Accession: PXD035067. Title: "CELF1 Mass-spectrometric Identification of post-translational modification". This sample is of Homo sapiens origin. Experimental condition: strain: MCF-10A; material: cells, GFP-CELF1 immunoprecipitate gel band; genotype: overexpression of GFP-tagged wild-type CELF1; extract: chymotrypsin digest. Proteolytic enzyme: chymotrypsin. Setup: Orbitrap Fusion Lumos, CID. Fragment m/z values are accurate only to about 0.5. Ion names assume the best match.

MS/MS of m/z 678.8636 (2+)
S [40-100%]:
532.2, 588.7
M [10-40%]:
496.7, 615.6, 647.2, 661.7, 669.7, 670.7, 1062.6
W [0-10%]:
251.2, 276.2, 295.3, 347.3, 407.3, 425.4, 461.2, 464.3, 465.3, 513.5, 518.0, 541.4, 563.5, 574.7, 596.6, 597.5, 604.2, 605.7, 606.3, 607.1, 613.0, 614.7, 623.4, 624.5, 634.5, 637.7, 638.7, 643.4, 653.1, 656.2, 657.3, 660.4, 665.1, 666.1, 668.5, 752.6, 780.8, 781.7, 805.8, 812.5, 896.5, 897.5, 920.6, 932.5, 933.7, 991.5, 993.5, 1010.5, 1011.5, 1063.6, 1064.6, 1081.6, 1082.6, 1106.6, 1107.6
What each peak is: [(295.3, "y2+ +IY"), (993.5, "y9+"), (1106.6, "y10+ +I"), (251.2, "b2+ +HL"), (920.6, "b8+"), (991.5, "b9+ +A"), (1062.6, "b10+ +A"), (532.2, "b10++"), (588.7, "b11++ +I"), (407.3, "a4+"), (563.5, "a5+"), (669.7, "prec-H2O++"), (1063.6, "b10+ iso1"), (1107.6, "y10+ iso1")]
Putative peptide: HLIAREAEAAIY [99%]
PTMs: none; Chemical formula: C61H97N17O18; Precursor error: -5.2 ppm; Explained intensity: 47%; Cleavages seen: 6 of 11; Protein: Pyruvate kinase PKM (PKM, P14618)